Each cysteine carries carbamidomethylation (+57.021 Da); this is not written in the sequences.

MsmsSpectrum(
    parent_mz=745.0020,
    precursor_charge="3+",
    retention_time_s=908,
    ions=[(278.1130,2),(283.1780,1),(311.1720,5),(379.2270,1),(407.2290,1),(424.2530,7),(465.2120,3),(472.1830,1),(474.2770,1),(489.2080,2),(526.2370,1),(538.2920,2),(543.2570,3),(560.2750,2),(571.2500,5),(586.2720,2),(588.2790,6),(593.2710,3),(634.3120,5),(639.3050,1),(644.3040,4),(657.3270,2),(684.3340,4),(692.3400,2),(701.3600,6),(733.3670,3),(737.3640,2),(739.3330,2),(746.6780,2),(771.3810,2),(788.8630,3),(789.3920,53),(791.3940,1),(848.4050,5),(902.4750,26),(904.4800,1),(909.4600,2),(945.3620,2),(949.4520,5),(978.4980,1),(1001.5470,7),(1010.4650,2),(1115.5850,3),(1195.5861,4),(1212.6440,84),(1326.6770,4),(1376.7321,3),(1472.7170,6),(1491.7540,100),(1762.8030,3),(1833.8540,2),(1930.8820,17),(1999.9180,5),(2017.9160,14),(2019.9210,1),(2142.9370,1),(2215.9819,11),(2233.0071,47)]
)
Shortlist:
- TNSPAWHDEFVTDVCNGRK (0.90)
Formula: C95H141N29O32S; Calculated monoisotopic mass: 2232.0018 Da; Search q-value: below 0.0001; Protein match: Protein kinase C epsilon type (Prkce, P16054); Observed mass: 2231.984 Da
Explained peaks: {"y4": 474.2770, "y5": 634.3120, "y16 3+": 644.3040, "y6": 733.3670, "precursor-NH3 3+": 739.3330, "y13 2+": 788.8630, "y7": 848.4050, "y8": 949.4520, "y10": 1195.5861, "y14": 1762.8030, "y15": 1833.8540, "y16": 1930.8820, "y17-H2O": 1999.9180, "y17": 2017.9160, "precursor": 2233.0071}
Probable second peptide in the scan: YNPNVLPVQCTGK, 2+, precursor 745.38. Ions: b2 278.1130, y4 465.2120, b4 489.2080, b5 588.2790, y5 593.2710, y6 692.3400, b6 701.3600, y7 789.3920, y8 902.4750, y9 1001.5470, y10 1115.5850, y11 1212.6440, y12 1326.6770

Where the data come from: Origin (species): Mus musculus. Proteins were subjected to digestion with trypsin. The instrument was timsTOF Pro.